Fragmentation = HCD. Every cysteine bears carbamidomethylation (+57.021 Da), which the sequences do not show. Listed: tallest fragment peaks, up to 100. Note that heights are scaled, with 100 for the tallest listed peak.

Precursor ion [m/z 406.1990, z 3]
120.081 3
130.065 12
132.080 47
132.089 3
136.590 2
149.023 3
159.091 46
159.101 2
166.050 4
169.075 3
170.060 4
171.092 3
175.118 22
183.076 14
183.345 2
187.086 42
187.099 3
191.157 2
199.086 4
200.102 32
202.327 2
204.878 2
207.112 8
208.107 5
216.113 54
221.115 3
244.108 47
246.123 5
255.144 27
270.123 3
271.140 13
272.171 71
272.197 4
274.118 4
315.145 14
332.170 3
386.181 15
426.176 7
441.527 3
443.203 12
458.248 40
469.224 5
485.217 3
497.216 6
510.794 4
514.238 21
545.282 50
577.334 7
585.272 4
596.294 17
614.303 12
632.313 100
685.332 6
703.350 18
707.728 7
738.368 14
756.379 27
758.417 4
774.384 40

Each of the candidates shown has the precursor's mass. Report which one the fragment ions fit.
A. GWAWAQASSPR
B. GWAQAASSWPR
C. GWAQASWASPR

B, that is, GWAQAASSWPR. Matching b and y ions: 5 for A, 13 for B and 9 for C.

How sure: 0.99
Annotation: 175.118 = y1 | 272.171 = y2 | 136.590 = y2^2 | 458.248 = y3 | 545.282 = y4 | 632.313 = y5 | 703.350 = y6 | 774.384 = y7 | 244.108 = b2 | 315.145 = b3 | 443.203 = b4 | 514.238 = b5 | 585.272 = b6 | 255.144 = y2-NH3 | 221.115 = y3-NH3^2 | 614.303 = y5-H2O | 685.332 = y6-H2O | 756.379 = y7-H2O | 426.176 = b4-NH3 | 497.216 = b5-NH3 | 216.113 = a2 | 200.102 = internal AQ | 246.123 = internal SW-CO | 271.140 = internal AQA | 274.118 = internal SW | 386.181 = internal WAQ | 159.091 = Imm-W